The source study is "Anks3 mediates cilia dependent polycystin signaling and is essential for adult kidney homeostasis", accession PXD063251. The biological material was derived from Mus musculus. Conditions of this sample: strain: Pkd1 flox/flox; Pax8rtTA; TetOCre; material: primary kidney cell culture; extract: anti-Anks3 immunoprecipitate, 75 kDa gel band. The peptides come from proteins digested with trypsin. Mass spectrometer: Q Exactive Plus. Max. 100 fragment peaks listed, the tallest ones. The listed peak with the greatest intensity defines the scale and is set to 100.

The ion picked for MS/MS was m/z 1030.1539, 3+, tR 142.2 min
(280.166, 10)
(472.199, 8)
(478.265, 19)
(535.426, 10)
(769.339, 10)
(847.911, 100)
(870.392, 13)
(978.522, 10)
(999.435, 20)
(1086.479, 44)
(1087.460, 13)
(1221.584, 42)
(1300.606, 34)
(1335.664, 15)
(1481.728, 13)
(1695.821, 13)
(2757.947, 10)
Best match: TYSSDDILDDGVLPPTVTLSETSYQSER
Certainty: 60%
Also possible: -
Explained peaks:
769.34 y6
847.91 y15(2+)
870.39 y7
999.44 y8
1086.48 y9
1300.61 y11